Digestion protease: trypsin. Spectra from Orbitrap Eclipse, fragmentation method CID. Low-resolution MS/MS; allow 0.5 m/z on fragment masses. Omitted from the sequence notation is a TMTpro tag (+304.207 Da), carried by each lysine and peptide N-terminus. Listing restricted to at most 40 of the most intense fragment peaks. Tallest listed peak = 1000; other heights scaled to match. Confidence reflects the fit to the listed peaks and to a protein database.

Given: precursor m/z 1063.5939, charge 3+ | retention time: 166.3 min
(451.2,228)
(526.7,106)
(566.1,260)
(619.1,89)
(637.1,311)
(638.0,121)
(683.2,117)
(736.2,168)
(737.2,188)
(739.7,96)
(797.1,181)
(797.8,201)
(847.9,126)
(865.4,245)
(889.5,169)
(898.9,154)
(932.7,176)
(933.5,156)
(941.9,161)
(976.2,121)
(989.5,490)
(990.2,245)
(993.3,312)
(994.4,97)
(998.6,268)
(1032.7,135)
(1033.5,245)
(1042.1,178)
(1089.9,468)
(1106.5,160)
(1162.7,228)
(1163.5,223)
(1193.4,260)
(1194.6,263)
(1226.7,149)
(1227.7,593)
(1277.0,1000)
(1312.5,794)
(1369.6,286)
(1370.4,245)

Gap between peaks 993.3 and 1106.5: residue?
Delta = 113.2; match: leucine or isoleucine (L/I) (residue mass 113.1).

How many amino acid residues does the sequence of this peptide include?
Residues: 21.

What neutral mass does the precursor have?
Mass (neutral) 3187.760 Da, computed as (m/z − 1.00728) × 3.

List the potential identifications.
KAEDALEIDTTSLSIQEVADK
Estimated confidence: 99%

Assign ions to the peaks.
y1: 451.2
b4^2+: 526.7
y2: 566.1
y3-18 or b6^2+: 619.1
y3: 637.1
y3 isotope: 638.0
b7^2+: 683.2
y4: 736.2
b1: 737.2
b8^2+: 739.7
b9^2+: 797.1
b10^2+: 847.9
y5: 865.4
b11-18^2+: 889.5
b11^2+: 898.9
b12^2+: 941.9
b13-18^2+: 989.5
y6: 993.3
y6 isotope: 994.4
b13^2+: 998.6
b14^2+: 1042.1
b15-18^2+ or b15-17^2+: 1089.9
y7: 1106.5
b16^2+: 1162.7
y8: 1193.4
y20^2+: 1226.7
b17^2+: 1227.7
b18^2+: 1277.0
b19^2+: 1312.5
b20^2+: 1369.6

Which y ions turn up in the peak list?
y1, y2, y3, y4, y5, y6, y7, y8 and y20.